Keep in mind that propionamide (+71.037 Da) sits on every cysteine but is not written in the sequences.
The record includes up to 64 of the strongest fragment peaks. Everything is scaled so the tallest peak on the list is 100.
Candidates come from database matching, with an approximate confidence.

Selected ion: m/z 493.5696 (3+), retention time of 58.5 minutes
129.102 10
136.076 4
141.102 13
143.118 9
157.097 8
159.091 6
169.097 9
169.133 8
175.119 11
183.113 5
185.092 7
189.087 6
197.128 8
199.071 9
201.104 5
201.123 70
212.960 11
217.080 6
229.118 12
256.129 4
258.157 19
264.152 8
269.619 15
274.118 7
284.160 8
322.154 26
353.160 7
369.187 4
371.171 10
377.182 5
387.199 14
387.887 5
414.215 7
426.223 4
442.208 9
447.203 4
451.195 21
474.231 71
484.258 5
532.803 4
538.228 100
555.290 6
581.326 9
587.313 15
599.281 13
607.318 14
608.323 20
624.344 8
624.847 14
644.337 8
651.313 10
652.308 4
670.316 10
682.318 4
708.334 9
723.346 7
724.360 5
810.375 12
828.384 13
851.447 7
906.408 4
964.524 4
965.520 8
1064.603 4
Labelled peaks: {"141.102": "a2+", "159.091": "imm. W", "169.097": "b2+", "175.119": "y1+", "256.129": "b3+", "258.157": "y2-CH4SO+", "269.619": "y4++", "322.154": "y2+", "353.160": "internal-PSW-H2O", "371.171": "internal-PSW", "387.199": "y3-CH4SO+", "414.215": "a4+", "442.208": "b4+", "451.195": "y3+", "474.231": "y4-CH4SO+", "484.258": "internal-PSWI", "538.228": "y4+", "555.290": "b5+", "587.313": "y5-CH4SO+", "599.281": "internal-PSWID", "644.337": "y6-CH4SO+", "651.313": "y5+", "652.308": "b6-H2O+", "670.316": "b6+", "708.334": "y6+", "810.375": "b8-H2O+", "828.384": "b8+", "906.408": "y8-H2O+"}
Candidate: APSWIDTGLSEM(+15.99)R
Confidence: 99%
Mods: oxidation on M12
Calculated mass: 1477.6871 Da
Precursor mass error: -0.1 ppm
Protein: Alpha-crystallin B chain (CRYAB, P02510)
Location: 57-69
Protein's organism: Bos taurus
Neutral mass: 1477.687 Da

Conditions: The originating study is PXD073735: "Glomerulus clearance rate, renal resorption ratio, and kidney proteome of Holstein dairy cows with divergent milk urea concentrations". Species of origin: Bos taurus. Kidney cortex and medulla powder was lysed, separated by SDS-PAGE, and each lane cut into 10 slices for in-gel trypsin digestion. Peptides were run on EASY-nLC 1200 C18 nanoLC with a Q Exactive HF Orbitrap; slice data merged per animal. The sample: strain: German Holstein; material: kidney cortex and medulla; medium: total mixed ration, 15% crude protein. Protein cleavage by trypsin. Mass spectrometer: Q Exactive HF.